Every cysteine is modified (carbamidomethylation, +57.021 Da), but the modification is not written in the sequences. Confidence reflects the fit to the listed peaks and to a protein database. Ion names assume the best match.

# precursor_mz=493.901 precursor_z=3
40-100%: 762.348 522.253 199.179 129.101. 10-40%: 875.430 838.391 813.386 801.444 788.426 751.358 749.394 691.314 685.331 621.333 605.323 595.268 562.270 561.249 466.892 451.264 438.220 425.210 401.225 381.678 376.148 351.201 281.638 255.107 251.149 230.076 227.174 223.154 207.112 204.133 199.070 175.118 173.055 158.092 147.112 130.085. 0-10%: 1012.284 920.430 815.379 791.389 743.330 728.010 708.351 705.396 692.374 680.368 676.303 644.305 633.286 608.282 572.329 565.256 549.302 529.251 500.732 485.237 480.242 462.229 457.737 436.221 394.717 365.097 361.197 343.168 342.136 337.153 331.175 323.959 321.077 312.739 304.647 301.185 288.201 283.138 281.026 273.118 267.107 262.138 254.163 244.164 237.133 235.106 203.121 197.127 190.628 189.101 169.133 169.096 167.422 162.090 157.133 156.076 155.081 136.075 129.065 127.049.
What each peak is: y1 +K (147.112), y2 +G (204.133), y3 +F (351.201), y4 +E (480.242), y5 +D (595.268), y6 +I (708.351), y9^2 +HEM(+15.99) (561.249), y11^2 +MV (676.303), b8^2 (500.732), b9^2 +E (565.256), y1-18 (129.101), y1-17 (130.085), y4-18 (462.229), y7-64 (791.389), y8-64 (920.430), y9-64^2 (529.251), y11-64^2 (644.305), b5-17 (608.282), b5-17^2 (304.647)
Top candidate: KMVHEM(+15.99)IDEFGK [90%]
Modifications: oxidation on M6
Molecular formula: C64H102N16O20S2
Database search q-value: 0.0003
Organism: Flavobacterium johnsoniae
Residues the ladder does not order: M2-V3, H4-M6

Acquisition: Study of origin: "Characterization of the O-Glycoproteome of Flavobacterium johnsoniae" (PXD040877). The sample originates from Flavobacterium johnsoniae UW101. Sample conditions: strain: UW101; material: soluble fraction; extract: SDS-PAGE gel bands, trypsin digest. Digestion was done with trypsin. Acquired on Orbitrap Fusion Lumos.